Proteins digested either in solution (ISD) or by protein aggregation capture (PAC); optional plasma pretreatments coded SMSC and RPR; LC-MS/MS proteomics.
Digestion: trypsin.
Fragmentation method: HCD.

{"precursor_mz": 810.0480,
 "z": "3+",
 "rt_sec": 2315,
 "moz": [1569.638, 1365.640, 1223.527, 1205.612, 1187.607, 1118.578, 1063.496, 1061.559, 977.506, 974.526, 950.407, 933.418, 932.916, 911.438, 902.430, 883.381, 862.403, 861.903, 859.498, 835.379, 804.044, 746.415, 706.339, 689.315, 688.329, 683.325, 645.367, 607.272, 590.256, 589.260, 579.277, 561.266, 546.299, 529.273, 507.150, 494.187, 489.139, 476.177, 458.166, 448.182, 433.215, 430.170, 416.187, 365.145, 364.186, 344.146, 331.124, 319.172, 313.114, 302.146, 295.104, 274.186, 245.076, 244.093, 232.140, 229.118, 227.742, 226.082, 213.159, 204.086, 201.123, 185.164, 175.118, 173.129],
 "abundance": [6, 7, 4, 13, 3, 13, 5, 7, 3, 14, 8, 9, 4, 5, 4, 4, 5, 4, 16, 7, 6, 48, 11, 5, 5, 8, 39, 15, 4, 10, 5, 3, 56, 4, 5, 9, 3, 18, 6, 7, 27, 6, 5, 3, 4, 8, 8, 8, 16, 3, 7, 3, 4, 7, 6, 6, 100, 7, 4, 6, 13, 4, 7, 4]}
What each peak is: y1+ (175.12) | y2+ (232.14) | y3+ (319.17) | y4+ (433.22) | y5+ (546.30) | y6+ (645.37) | y7+ (746.42) | y8+ (859.50) | y9+ (974.53) | y10+ (1061.56) | y11+ (1118.58) | y12+ (1205.61) | y13+ (1365.64) | y13++ (683.33) | y16++ (861.90) | y17++ (911.44) | b2+ (244.09) | b3+ (331.12) | b4+ (494.19) | b5+ (607.27) | b6+ (706.34) | b7+ (835.38) | b8+ (950.41) | b9+ (1063.50) | b10+ (1223.53) | b14+ (1569.64) | y3-NH3+ (302.15) | y4-NH3+ (416.19) | y5-NH3+ (529.27) | y12-H2O+ (1187.61) | y17-H2O++ (902.43) | b2-H2O+ (226.08) | b3-H2O+ (313.11) | b4-H2O+ (476.18) | b5-H2O+ (589.26) | b6-H2O+ (688.33) | b6-NH3+ (689.32) | a5+ (579.28) | precursor-H2O+++ (804.04) | internal-TV-CO (173.13) | internal-IV-CO (185.16) | internal-TV (201.12) | internal-IV (213.16) | internal-VE (229.12) | internal-ED (245.08) | internal-VED (344.15) | internal-SYI (364.19) | internal-NSY (365.15) | y16++ isotope (862.40)
Putative peptide: ENSYIVEDIC[+57.0215]SGSDLTVINSGR
Posterior probability: 0.99
Modifications: carbamidomethylation on C10 | Calculated monoisotopic mass: 2427.1224 Da | Precursor error: -0.1 ppm | Explained intensity: 75% | Bonds covered: 20 of 21 | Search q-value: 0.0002 | Neutral mass: 2427.122 Da | Residues whose order the peaks leave open: E1-N2